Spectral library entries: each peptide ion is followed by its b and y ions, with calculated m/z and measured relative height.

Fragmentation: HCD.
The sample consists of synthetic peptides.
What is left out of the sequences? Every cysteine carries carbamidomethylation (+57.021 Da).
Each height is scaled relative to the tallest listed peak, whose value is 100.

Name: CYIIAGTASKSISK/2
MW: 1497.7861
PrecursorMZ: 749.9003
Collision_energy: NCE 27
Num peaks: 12
147.113 15 y1
234.145 19 y2
324.101 100 b2
434.261 9 y4
437.185 91 b3
550.269 15 b4
588.353 10 y12(2+)
649.388 8 y6
878.494 52 y9
949.531 52 y10
1062.615 38 y11
1175.699 17 y12

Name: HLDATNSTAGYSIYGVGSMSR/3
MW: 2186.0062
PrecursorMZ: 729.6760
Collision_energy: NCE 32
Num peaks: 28
175.119 10 y1
251.150 12 b2
370.172 4 b7(2+)
393.191 4 y3
428.703 4 y8(2+)
437.214 4 b4
480.223 9 y4
484.725 4 b10(2+)
537.245 42 y5
538.262 10 b5
609.773 8 b12(2+)
636.313 19 y6
652.305 10 b6
693.335 81 y7
739.337 8 b7
840.385 8 b8
856.398 100 y8
911.422 16 b9
911.425 16 y18(2+)
963.439 4 b19(2+)
968.443 34 b10
969.482 33 y9
1056.514 33 y10
1131.506 9 b11
1218.539 11 b12
1276.599 8 y12
1331.623 4 b13
1347.636 4 y13

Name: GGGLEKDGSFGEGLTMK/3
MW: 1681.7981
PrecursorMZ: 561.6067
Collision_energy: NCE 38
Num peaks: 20
115.050 23 b2
147.113 100 y1
172.072 12 b3
278.153 50 y2
285.156 5 b4
368.189 4 y7(2+)
379.201 63 y3
414.198 7 b5
492.285 6 y4
542.293 5 b6
549.307 71 y5
571.263 6 y11(2+)
657.320 6 b7
678.349 35 y6
714.342 12 b8
735.371 97 y7
801.374 23 b9
882.439 13 y8
1026.492 5 y10
1141.519 7 y11

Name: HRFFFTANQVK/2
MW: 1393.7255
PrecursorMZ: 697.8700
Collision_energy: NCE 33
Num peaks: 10
147.113 100 y1
246.181 27 y2
294.167 32 b2
368.190 26 b5(2+)
418.714 50 b6(2+)
441.236 13 b3
454.232 31 b7(2+)
511.254 59 b8(2+)
575.283 20 b9(2+)
588.304 18 b4

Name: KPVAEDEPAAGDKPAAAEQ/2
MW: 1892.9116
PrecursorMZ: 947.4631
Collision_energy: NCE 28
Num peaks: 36
147.076 4 y1
226.155 34 b2
276.119 4 y2
325.223 40 b3
347.156 5 y3
396.261 23 b4
418.193 5 y4
469.235 2 b9(2+)
525.303 30 b5
586.283 85 y6
640.330 62 b6
654.825 2 b13(2+)
703.352 5 b14(2+)
714.378 30 y7
738.870 17 b15(2+)
769.373 100 b7
774.389 35 b16(2+)
809.907 51 b17(2+)
829.405 4 y8
834.889 5 y17(2+)
866.425 7 b8
874.429 76 b18(2+)
883.416 35 y18(2+)
886.427 25 y9
937.463 32 b9
957.464 14 y10
1008.500 42 b10
1028.501 3 y11
1065.521 7 b11
1125.553 66 y12
1180.548 35 b12
1254.596 17 y13
1308.643 26 b13
1369.623 8 y14
1498.666 3 y15
1569.703 3 y16